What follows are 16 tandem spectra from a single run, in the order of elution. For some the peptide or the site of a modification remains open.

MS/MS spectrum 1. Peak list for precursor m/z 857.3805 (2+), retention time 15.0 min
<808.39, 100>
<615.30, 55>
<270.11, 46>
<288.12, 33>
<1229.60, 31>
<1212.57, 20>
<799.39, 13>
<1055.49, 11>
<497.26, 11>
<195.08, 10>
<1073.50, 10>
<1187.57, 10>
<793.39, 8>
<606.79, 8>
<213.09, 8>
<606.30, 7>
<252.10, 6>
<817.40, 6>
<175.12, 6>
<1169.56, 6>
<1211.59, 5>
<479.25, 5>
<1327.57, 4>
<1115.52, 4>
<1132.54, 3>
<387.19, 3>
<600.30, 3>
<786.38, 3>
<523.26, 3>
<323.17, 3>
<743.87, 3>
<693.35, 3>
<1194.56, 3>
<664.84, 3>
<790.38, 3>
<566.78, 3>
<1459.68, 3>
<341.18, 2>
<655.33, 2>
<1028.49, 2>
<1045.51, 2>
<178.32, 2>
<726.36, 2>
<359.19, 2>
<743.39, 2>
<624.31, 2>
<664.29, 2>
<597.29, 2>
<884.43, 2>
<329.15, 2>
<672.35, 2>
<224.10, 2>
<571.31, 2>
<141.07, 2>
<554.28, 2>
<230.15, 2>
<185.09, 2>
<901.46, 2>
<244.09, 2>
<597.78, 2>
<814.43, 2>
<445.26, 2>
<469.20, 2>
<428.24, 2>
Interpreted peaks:
mz,ion
175.12,y1 +R
445.26,y3 +NR
1327.57,y13
664.29,y13^2+
288.12,b3 +[+42.0106]-STG
387.19,b4 +V
428.24,y3-17
571.31,y5-98
672.35,y6-98
743.39,y7-98
814.43,y8-98
901.46,y9-98
1045.51,y11-98
523.26,y11-98^2+
1132.54,y12-98
566.78,y12-98^2+
1229.60,y13-98
615.30,y13-98^2+
664.84,y14-98^2+
693.35,y15-98^2+
743.87,y16-98^2+
213.09,b2-18
270.11,b3-18
359.19,a4
808.39,p-98^2+
185.09,int PS
329.15,int PSGS
341.18,int GVPS
Possible identities:
1. [+42.0106]-STGVPSGSSAATGS[+79.9663]NRR (confidence 0.85)
2. [+42.0106]-STGVPSGSSAAT[+79.9663]GSNRR (confidence 0.10)

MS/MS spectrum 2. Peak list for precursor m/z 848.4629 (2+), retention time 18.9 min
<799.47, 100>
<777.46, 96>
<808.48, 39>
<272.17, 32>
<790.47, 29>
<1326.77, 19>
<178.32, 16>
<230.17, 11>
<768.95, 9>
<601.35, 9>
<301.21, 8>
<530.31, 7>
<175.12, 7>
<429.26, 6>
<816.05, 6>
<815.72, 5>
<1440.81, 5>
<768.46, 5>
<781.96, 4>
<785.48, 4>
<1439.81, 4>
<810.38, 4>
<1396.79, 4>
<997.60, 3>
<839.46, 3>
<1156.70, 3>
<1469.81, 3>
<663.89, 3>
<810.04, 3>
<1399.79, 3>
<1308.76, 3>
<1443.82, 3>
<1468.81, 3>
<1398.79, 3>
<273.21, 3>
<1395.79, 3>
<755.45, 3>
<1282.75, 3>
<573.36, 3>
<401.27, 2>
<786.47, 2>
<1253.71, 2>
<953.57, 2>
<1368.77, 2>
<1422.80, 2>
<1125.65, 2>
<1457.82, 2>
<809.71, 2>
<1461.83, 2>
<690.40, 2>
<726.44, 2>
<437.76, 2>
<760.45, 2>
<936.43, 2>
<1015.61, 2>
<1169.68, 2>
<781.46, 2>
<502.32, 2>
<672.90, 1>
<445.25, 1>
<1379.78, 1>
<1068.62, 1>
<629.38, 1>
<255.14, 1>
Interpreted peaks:
mz,ion
175.12,y1 +R
272.17,y2 +P
301.21,b1 +[+229.1629]-A
429.26,b2 +Q
530.31,b3 +T
601.35,b4 +A
1156.70,b7 +PTK[+229.1629]
629.38,b8^2+ +T
255.14,y2-17
997.60,y7-98
1068.62,y8-98
1169.68,y9-98
1326.77,b9-98
663.89,b9-98^2+
273.21,a1
401.27,a2
502.32,a3
573.36,a4
799.47,p-98^2+
839.46,p-18^2+
230.17,intact tag
Possible identities:
1. [+229.1629]-AQTAPTK[+229.1629]TS[+79.9663]PR (confidence 0.98)

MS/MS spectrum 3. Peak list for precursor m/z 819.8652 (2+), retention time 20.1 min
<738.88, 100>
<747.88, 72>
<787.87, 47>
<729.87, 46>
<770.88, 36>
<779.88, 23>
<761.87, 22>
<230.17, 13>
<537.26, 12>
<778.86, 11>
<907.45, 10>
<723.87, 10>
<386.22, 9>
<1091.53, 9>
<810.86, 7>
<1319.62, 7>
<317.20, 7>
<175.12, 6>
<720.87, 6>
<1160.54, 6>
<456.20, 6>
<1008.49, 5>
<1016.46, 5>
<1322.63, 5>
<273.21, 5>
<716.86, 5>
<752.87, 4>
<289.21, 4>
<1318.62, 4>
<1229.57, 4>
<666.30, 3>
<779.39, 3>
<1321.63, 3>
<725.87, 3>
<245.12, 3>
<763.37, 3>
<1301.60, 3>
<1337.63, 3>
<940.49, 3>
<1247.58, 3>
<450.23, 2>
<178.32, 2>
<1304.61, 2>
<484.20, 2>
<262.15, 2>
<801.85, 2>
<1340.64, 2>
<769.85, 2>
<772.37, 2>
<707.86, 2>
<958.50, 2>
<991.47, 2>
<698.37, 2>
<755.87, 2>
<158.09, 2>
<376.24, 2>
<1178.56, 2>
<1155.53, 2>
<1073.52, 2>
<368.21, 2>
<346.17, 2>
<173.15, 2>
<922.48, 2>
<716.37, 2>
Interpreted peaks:
mz,ion
175.12,y1 +R
262.15,y2 +S
450.23,y4 +ST
537.26,y5 +S
666.30,y6 +E
779.39,y7 +L
907.45,y8 +Q
1008.49,y9 +T
1155.53,y10 +M[+15.9949]
317.20,b1 +[+229.1629]-S
484.20,b2 +S[+79.9663]
158.09,y1-17
245.12,y2-17
346.17,y3-17
991.47,y9-17
386.22,b2-98
1091.53,b8-98
1178.56,b9-98
289.21,a1
456.20,a2
770.88,p-98^2+
787.87,p-64^2+
810.86,p-18^2+
230.17,intact tag
Possible identities:
1. [+229.1629]-SS[+79.9663]M[+15.9949]TQLESSTSR (confidence 0.90)
2. [+229.1629]-S[+79.9663]SM[+15.9949]TQLESSTSR (confidence 0.05)

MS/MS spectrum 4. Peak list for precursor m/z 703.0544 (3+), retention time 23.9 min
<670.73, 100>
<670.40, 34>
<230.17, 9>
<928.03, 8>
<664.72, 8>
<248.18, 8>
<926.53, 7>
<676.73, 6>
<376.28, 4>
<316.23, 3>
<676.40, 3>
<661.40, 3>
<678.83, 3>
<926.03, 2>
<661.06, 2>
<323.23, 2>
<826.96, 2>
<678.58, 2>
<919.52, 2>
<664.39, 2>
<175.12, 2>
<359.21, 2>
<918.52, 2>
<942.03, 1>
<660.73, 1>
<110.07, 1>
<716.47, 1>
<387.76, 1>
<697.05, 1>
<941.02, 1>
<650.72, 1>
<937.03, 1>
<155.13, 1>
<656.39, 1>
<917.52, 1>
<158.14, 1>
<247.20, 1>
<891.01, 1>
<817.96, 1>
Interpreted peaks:
mz,ion
376.28,y1 +K[+229.1629]
323.23,y3^2+ +IR
387.76,y4^2+ +E
359.21,b1 +[+229.1629]-E
716.47,b2 +K[+229.1629]
670.40,p-98^3+
697.05,p-18^3+
110.07,immonium H
230.17,intact tag
Possible identities:
1. [+229.1629]-EK[+229.1629]PSHS[+79.9663]EEIRK[+229.1629] (confidence 0.50)
2. [+229.1629]-EK[+229.1629]PS[+79.9663]HSEEIRK[+229.1629] (confidence 0.50)

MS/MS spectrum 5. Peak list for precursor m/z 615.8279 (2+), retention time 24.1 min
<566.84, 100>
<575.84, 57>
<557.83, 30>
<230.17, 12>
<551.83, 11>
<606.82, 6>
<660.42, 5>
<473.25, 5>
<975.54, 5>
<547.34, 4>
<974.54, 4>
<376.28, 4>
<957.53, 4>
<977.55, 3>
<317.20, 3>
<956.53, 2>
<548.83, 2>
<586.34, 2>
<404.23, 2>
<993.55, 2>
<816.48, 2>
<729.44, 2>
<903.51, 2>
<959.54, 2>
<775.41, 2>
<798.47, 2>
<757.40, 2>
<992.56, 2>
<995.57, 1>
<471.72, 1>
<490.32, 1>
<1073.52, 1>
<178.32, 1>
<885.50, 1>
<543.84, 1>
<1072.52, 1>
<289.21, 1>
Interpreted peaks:
mz,ion
376.28,y1 +K[+229.1629]
490.32,y2 +N
547.34,y3 +G
660.42,y4 +L
317.20,b1 +[+229.1629]-S
404.23,b2 +S
729.44,y5-98
816.48,y6-98
473.25,b3-98
586.34,b4-98
757.40,b6-98
289.21,a1
566.84,p-98^2+
606.82,p-18^2+
230.17,intact tag
Possible identities:
1. [+229.1629]-SSS[+79.9663]LGNK[+229.1629] (confidence 0.98)

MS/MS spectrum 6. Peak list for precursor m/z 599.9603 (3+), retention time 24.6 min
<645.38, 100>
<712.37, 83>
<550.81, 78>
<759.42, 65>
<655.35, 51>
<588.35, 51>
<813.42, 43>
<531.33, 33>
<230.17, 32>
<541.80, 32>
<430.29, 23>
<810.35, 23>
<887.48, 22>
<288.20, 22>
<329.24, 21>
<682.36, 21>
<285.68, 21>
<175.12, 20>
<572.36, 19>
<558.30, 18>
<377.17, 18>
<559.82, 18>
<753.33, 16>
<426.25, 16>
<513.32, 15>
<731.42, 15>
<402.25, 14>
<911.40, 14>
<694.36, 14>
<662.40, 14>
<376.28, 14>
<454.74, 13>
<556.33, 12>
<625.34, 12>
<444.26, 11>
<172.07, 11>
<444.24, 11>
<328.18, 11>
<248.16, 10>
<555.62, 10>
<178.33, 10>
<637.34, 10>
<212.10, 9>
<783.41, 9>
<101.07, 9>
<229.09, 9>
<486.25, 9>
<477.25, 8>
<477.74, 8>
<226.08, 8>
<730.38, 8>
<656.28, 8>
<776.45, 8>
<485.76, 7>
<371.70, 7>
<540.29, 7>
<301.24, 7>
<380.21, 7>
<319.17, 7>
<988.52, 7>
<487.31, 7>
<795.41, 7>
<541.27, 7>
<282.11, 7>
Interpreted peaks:
mz,ion
175.12,y1 +R
288.20,y2 +I
656.28,y5 +NSS[+79.9663]
753.33,y6 +P
377.17,y6^2+
810.35,y7 +G
911.40,y8 +T
329.24,b1 +[+229.1629]-V
430.29,b2 +T
531.33,b3 +T
588.35,b4 +G
645.38,b5 +G
759.42,b6 +N
887.48,b7 +Q
988.52,b8 +T
444.26,y4-98
558.30,y5-98
655.35,y6-98
328.18,y6-98^2+
712.37,y7-98
813.42,y8-98
513.32,b3-18
301.24,a1
731.42,a6
172.07,int GN
212.10,int PN
229.09,int GGN
101.07,immonium Q
230.17,intact tag
Possible identities:
1. [+229.1629]-VTTGGNQTGPNSS[+79.9663]IR (confidence 0.80)
2. [+229.1629]-VTTGGNQTGPNS[+79.9663]SIR (confidence 0.20)

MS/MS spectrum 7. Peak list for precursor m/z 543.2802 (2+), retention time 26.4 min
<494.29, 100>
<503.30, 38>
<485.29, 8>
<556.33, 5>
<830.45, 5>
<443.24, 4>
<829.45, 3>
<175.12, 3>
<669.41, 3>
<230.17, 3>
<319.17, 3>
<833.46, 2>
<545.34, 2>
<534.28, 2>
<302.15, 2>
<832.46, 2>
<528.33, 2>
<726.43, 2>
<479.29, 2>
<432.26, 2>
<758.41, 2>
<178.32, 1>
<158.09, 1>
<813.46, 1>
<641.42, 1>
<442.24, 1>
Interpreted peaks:
mz,ion
175.12,y1 +R
319.17,y3 +GS
432.26,y4 +I
545.34,y5 +I
158.09,y1-17
302.15,y3-17
443.24,b3-98
556.33,b4-98
669.41,b5-98
726.43,b6-98
813.46,b7-98
494.29,p-98^2+
534.28,p-18^2+
230.17,intact tag
Possible identities:
1. [+229.1629]-S[+79.9663]GSIIGSR (confidence 0.55)
2. [+229.1629]-SGS[+79.9663]IIGSR (confidence 0.45)

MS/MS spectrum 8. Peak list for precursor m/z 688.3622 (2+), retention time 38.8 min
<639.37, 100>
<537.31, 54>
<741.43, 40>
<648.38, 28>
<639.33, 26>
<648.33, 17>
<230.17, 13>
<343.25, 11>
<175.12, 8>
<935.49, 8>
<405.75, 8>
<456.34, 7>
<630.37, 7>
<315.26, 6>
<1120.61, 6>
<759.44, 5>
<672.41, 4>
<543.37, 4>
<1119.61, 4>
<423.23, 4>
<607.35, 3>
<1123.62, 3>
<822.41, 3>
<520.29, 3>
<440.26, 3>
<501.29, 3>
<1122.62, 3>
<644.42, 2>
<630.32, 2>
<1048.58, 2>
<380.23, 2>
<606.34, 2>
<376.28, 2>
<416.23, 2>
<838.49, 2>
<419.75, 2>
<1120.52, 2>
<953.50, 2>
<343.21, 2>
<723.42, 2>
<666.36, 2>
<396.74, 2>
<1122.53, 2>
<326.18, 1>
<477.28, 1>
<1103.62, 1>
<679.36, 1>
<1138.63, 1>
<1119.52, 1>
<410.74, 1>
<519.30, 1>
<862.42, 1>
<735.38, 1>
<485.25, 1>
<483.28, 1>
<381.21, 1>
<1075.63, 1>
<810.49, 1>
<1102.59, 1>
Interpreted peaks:
mz,ion
175.12,y1 +R
343.21,y3 +PA
440.26,y4 +P
537.31,y5 +P
343.25,b1 +[+229.1629]-I
456.34,b2 +L
543.37,b3 +S
672.41,b4 +E
326.18,y3-17
423.23,y4-17
520.29,y5-17
606.34,y6-98
735.38,y7-98
822.41,y8-98
935.49,y9-98
741.43,b5-98
838.49,b6-98
1103.62,b9-98
315.26,a1
644.42,a4
639.37,p-98^2+
679.36,p-18^2+
230.17,intact tag
Possible identities:
1. [+229.1629]-ILSES[+79.9663]PPPAR (confidence 0.99)

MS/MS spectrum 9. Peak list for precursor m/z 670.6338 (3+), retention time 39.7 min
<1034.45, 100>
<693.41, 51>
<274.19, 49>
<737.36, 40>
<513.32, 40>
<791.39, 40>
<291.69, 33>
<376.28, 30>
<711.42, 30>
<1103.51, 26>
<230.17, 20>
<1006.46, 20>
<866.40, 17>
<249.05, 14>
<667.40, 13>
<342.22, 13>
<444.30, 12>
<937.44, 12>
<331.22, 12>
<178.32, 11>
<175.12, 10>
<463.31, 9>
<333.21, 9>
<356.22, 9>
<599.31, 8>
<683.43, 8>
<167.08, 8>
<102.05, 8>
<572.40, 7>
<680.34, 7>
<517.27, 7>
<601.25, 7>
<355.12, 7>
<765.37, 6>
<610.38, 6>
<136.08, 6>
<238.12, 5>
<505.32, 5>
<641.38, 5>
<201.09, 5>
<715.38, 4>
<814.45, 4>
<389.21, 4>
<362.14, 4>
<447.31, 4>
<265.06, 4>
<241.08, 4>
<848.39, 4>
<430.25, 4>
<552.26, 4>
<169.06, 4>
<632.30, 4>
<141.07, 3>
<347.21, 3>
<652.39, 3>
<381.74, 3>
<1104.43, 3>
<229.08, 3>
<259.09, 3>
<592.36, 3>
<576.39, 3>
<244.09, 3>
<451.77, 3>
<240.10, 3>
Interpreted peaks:
mz,ion
175.12,y1 +R
274.19,y2 +V
389.21,y3 +D
517.27,y4 +Q
680.34,y5 +Y
737.36,y6 +G
866.40,y7 +E
937.44,y8 +A
1104.43,y9 +S[+79.9663]
601.25,y10^2+ +P
331.22,b1 +[+229.1629]-T
444.30,b2 +L
848.39,y7-18
1006.46,y9-98
1103.51,y10-98
552.26,y10-98^2+
513.32,b3-98
610.38,b4-98
711.42,b5-98
791.39,b5-18
201.09,int AE
244.09,int QD
265.06,int S[+79.9663]P
102.05,immonium E
136.08,immonium Y
230.17,intact tag
Possible identities:
1. [+229.1629]-TLS[+79.9663]PTPS[+79.9663]AEGYQDVR (confidence 0.99)

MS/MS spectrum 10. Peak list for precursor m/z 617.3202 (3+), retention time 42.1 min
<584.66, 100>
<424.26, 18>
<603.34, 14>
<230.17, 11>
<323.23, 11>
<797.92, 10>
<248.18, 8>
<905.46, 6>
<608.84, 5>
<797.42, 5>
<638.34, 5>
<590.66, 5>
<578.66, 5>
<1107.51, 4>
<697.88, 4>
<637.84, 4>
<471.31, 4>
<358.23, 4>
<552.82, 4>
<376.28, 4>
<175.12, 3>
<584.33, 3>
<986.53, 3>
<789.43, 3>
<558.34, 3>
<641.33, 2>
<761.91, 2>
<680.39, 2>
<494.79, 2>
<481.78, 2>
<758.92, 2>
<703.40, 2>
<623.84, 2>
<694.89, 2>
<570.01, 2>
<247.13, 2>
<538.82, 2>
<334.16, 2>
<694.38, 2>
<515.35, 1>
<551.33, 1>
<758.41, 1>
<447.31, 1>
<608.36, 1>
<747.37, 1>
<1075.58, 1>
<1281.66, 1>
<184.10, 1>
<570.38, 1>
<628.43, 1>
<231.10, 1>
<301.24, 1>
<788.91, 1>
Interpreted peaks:
mz,ion
175.12,y1 +R
323.23,y3^2+ +LK[+229.1629]
424.26,y5^2+ +SD
481.78,y6^2+ +D
358.23,b1 +[+229.1629]-Q
471.31,b2 +L
558.34,b3 +S
515.35,y2-17
628.43,y3-17
1281.66,y9-98
641.33,y9-98^2+
697.88,y10-98^2+
703.40,b4-18
905.46,b6-98
1107.51,b8-98
789.43,b10-98^2+
584.66,p-98^3+
230.17,intact tag
Possible identities:
1. [+229.1629]-QLSYS[+79.9663]DSDLK[+229.1629]R (confidence 0.90)
2. [+229.1629]-QLS[+79.9663]YSDSDLK[+229.1629]R (confidence 0.05)

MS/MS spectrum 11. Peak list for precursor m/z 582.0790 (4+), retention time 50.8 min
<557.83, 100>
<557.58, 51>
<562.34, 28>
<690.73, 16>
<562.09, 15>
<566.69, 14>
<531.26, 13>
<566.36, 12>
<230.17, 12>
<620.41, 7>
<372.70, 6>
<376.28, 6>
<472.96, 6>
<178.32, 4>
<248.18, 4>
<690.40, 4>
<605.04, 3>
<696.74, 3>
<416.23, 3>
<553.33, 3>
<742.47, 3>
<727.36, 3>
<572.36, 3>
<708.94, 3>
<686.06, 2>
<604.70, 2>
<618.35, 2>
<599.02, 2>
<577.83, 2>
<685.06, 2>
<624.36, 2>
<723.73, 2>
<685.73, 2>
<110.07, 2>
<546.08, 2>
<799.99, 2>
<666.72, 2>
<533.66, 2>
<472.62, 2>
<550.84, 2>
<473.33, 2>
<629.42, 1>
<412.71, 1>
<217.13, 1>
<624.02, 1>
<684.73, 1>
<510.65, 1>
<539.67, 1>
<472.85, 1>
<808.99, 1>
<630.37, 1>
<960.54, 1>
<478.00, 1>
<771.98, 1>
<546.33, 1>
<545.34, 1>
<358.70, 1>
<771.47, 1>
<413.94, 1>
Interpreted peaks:
mz,ion
376.28,y1 +K[+229.1629]
599.02,y11^3+
416.23,b2 +[+229.1629]-AD
531.26,b3 +D
372.70,b5^2+ +GR
620.41,y7-98^2+
742.47,y9-98^2+
727.36,b5-17
412.71,b6-17^2+
557.58,p-98^4+
577.83,p-17^4+
230.17,intact tag
557.83,p-98^4+ iso1
Possible identities:
1. [+229.1629]-ADDGRPFPQVIK[+229.1629]S[+79.9663]K[+229.1629] (confidence 0.90)

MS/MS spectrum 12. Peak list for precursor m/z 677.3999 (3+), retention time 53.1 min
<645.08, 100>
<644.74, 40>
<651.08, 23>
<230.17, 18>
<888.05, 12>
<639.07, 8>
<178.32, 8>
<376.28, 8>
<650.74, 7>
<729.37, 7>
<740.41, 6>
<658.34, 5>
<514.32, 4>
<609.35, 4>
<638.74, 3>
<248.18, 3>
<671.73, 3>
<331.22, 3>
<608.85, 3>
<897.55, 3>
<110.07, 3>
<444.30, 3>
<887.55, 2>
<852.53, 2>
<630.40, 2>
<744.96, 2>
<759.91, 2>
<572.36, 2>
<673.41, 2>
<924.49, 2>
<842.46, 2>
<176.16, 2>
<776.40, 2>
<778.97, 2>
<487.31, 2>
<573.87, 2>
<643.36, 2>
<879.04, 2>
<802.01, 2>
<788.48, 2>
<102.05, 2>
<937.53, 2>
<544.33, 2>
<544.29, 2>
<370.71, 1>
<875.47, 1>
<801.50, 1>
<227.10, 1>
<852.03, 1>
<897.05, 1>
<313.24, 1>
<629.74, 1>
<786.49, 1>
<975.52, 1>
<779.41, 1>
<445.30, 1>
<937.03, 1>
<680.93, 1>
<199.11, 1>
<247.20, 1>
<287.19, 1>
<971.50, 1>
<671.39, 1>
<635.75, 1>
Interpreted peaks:
mz,ion
376.28,y1 +K[+229.1629]
331.22,b1 +[+229.1629]-T
444.30,b2 +I
572.36,b3 +Q
673.41,b4 +T
786.49,b5 +L
445.30,y2-98
573.87,y7-98^2+
630.40,y8-98^2+
680.93,y9-98^2+
744.96,y10-98^2+
801.50,y11-98^2+
778.97,b11-98^2+
644.74,p-98^3+
671.39,p-18^3+
671.73,p-17^3+
230.17,intact tag
802.01,y11-98^2+ iso1
Possible identities:
1. [+229.1629]-TIQTLGSLSK[+229.1629]S[+79.9663]K[+229.1629] (confidence 0.45)
2. [+229.1629]-TIQTLGSLS[+79.9663]K[+229.1629]SK[+229.1629] (confidence 0.35)
3. [+229.1629]-TIQTLGS[+79.9663]LSK[+229.1629]SK[+229.1629] (confidence 0.20)

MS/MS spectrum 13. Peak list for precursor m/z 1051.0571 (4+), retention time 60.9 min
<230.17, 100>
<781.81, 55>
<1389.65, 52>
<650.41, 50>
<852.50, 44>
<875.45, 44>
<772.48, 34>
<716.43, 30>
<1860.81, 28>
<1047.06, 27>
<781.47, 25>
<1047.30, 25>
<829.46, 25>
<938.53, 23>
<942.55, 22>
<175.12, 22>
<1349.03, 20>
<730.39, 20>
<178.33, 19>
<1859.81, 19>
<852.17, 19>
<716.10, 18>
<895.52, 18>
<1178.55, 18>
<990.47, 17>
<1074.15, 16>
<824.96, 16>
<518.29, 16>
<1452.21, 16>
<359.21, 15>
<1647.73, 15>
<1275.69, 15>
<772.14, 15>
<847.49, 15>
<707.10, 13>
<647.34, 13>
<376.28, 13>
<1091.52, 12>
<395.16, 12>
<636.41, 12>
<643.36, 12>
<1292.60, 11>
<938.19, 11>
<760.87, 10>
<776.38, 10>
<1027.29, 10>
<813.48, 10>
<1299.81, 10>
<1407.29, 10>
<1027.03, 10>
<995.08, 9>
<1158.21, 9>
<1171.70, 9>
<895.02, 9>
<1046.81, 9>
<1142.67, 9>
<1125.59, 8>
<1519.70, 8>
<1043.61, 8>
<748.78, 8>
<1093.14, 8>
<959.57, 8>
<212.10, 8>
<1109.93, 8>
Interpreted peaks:
mz,ion
175.12,y1 +R
518.29,y4 +TLE
647.34,y5 +E
776.38,y6 +E
875.45,y7 +V
990.47,y8 +D
1091.52,y9 +T
1178.55,y10 +S
1292.60,y11 +N
1389.65,y12 +P
1647.73,y14 +EE
1859.81,y16 +PD
359.21,b1 +[+229.1629]-E
643.36,b4 +GLN
730.39,b5 +S
829.46,b6 +V
942.55,b7 +I
1299.81,b8 +K[+229.1629]
650.41,b8^2+
813.48,b11^2+ +PTQ
895.02,b12^2+ +Y
716.10,b13^3+ +K[+229.1629]
1171.70,b15^2+ +PV
781.47,b15^3+
852.17,b17^3+ +PD
938.19,b19^3+ +EE
1046.81,p-17^4+
212.10,int PN
847.49,int PTQYK[+229.1629]
230.17,intact tag
716.43,b13^3+ iso1
781.81,b15^3+ iso1
852.50,b17^3+ iso1
895.52,b12^2+ iso1
938.53,b19^3+ iso1
1047.06,p-17^4+ iso1
1047.30,p-17^4+ iso2
1860.81,y16 iso1
Possible identities:
1. [+229.1629]-EGLNSVIK[+229.1629]PTQYK[+229.1629]PVPDEEPNSTDVEETLER (confidence 0.99)

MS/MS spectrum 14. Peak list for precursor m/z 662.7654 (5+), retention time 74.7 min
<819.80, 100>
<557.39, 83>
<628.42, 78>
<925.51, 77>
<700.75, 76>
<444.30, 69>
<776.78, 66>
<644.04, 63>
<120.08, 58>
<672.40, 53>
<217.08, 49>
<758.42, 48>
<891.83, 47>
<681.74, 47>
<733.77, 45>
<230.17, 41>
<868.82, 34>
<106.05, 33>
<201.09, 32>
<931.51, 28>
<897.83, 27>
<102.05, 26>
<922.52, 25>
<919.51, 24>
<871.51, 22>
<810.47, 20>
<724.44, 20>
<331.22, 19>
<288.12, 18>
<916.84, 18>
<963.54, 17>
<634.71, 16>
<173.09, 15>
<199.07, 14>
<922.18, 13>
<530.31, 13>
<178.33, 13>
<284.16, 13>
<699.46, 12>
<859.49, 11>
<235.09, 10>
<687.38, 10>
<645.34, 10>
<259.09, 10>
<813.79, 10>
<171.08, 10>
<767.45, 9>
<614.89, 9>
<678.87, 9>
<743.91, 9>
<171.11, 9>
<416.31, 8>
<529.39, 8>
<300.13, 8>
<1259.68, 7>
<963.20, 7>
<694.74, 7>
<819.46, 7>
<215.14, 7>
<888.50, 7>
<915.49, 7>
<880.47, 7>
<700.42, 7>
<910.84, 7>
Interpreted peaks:
mz,ion
106.05,y1 +S
235.09,y2 +E
331.22,b1 +[+229.1629]-T
444.30,b2 +L
557.39,b3 +L
628.42,b4 +A
699.46,b5 +A
871.51,b7 +GD
614.89,b8^2+ +K[+229.1629]
672.40,b9^2+ +D
758.42,b11^2+ +GD
644.04,b13^3+ +GK[+229.1629]
681.74,b14^3+ +I
700.75,b15^3+ +G
733.77,b16^3+ +V
776.78,b17^3+ +E
819.80,b18^3+ +E
868.82,b19^3+ +F
897.83,b20^3+ +S
931.51,b21^3+ +T
217.08,y2-18
288.12,y3-18
416.31,a2
529.39,a3
171.11,int IG
173.09,int AE-28
201.09,int AE
215.14,int TL
259.09,int EE
530.31,int GDK[+229.1629]
645.34,int GDK[+229.1629]D
102.05,immonium E
120.08,immonium F
230.17,intact tag
Possible identities:
1. [+229.1629]-TLLAAGDK[+229.1629]DGDGK[+229.1629]IGVEEFSTLVAES (confidence 0.99)

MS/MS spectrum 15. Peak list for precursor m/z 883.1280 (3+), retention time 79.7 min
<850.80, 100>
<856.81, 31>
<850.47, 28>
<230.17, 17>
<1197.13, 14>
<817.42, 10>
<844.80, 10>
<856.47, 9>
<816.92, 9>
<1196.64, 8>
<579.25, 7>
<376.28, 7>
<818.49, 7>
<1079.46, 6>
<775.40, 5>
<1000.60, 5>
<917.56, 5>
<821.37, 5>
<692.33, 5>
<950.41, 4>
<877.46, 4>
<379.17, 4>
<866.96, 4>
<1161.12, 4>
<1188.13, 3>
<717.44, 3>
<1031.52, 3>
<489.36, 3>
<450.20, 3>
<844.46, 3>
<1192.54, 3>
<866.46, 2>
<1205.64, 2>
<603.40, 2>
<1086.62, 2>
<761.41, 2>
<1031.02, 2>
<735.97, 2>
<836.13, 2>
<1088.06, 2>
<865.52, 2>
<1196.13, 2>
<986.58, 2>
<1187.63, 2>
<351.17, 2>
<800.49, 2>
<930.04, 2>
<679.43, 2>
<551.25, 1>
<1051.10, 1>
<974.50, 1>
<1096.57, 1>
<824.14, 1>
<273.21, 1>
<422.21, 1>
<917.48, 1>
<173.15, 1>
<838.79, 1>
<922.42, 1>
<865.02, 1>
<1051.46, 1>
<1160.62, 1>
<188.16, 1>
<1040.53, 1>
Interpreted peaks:
mz,ion
376.28,y1 +K[+229.1629]
489.36,y2 +L
603.40,y3 +N
717.44,y4 +N
818.49,y5 +T
917.56,y6 +V
379.17,b1 +[+229.1629]-C[+45.9877]
450.20,b2 +A
579.25,b3 +E
692.33,b4 +L
821.37,b5 +E
950.41,b6 +E
1079.46,b7 +E
1192.54,b8 +L
775.40,b9^2+ +K[+229.1629]
1000.60,y7-98
679.43,y8-98^2+
735.97,y9-98^2+
865.02,y11-98^2+
816.92,b10-98^2+
866.46,b11-98^2+
1031.02,b14-98^2+
351.17,a1
422.21,a2
551.25,a3
922.42,a6
1051.46,a7
850.47,p-98^3+
877.46,p-17^3+
230.17,intact tag
817.42,b10-98^2+ iso1
865.52,y11-98^2+ iso1
866.96,b11-98^2+ iso1
1031.52,b14-98^2+ iso1
Possible identities:
1. [+229.1629]-C[+45.9877]AELEEELK[+229.1629]T[+79.9663]VTNNLK[+229.1629] (confidence 0.99)

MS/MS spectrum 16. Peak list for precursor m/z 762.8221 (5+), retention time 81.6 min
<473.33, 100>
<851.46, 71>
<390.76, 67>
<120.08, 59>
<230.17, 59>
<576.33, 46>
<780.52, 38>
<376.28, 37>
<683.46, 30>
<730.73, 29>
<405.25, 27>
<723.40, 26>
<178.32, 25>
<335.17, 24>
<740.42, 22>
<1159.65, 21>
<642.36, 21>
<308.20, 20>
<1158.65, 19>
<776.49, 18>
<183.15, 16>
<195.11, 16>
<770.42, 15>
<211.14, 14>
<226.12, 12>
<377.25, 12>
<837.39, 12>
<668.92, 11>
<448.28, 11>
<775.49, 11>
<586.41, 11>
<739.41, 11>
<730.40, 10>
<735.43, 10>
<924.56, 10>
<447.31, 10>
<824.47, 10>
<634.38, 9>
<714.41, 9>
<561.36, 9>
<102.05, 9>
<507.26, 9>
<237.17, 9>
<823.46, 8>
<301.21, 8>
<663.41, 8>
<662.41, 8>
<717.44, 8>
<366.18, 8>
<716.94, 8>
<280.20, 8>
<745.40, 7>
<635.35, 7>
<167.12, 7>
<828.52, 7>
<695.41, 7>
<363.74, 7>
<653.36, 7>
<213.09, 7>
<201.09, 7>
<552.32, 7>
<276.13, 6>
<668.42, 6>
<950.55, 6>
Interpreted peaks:
mz,ion
376.28,y1 +K[+229.1629]
473.33,y2 +P
237.17,y2^2+
586.41,y3 +L
683.46,y4 +P
780.52,y5 +P
390.76,y5^2+
668.42,y10^2+
716.94,y11^2+ +P
301.21,b1 +[+229.1629]-A
448.28,b2 +F
576.33,b3 +Q
723.40,b4 +F
851.46,b5 +Q
1158.65,b8 +PPL
695.41,a4
823.46,a5
167.12,int PP-28
183.15,int PL-28
195.11,int PP
211.14,int PL
226.12,int QP
276.13,int FQ
308.20,int PPL
405.25,int PPLP
552.32,int PPPLF
653.36,int PPPLFT
120.08,immonium F
230.17,intact tag
717.44,y11^2+ iso1
1159.65,b8 iso1
Possible identities:
1. [+229.1629]-AFQFQPPLPPGT[+79.9663]PPPLPQGTPPPLFTPPLPK[+229.1629] (confidence 0.55)
2. [+229.1629]-AFQFQPPLPPGTPPPLPQGT[+79.9663]PPPLFTPPLPK[+229.1629] (confidence 0.35)

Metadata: Taxon: Mus musculus. Conditions of this sample: strain: C57BL/6J; material: quadriceps muscle; extract: TiO2 phosphopeptide enrichment (acetyl-lysine flow-through); sex: female; mixed groups: young, aged, aged + Corylin, pooled reference. Proteolysis: trypsin. Recorded on Orbitrap Fusion Lumos.